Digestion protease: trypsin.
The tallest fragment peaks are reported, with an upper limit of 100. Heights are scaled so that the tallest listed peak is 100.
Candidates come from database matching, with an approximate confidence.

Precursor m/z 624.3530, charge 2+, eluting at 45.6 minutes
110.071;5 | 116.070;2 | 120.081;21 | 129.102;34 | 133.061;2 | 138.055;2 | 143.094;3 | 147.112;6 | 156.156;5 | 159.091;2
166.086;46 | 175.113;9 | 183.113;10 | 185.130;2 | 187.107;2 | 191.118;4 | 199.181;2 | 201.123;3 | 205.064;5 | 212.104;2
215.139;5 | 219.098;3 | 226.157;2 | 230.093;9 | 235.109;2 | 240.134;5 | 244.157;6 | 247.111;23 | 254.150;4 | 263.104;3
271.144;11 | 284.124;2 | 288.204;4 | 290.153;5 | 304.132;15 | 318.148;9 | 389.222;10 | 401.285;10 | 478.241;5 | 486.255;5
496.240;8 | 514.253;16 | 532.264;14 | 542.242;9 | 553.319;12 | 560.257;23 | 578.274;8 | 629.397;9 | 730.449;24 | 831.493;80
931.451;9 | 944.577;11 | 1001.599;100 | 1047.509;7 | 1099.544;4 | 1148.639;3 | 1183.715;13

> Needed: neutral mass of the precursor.
The m/z less the proton mass (1.00728), all multiplied by 2, is 1246.691 Da.

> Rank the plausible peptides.
VM[Oxidation]GITTLDIIR 99%

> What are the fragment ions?
1001.599  y9
831.493  y7
730.449  y6
247.111  b2
304.132  b3
944.577  y8
183.113  b2-CH4SO
401.285  y3
318.148  int M[Oxidation]GI
629.397  y5
205.064  int M[Oxidation]G
240.134  b3-CH4SO
215.139  int IT
288.204  y2
1148.639  y10

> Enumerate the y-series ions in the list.
y2, y3, y5, y6, y7, y8, y9 and y10.

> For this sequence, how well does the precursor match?
m/z (calc) = 624.3550; error = -3.3 ppm.

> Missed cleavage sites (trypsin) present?
Missed sites: 0.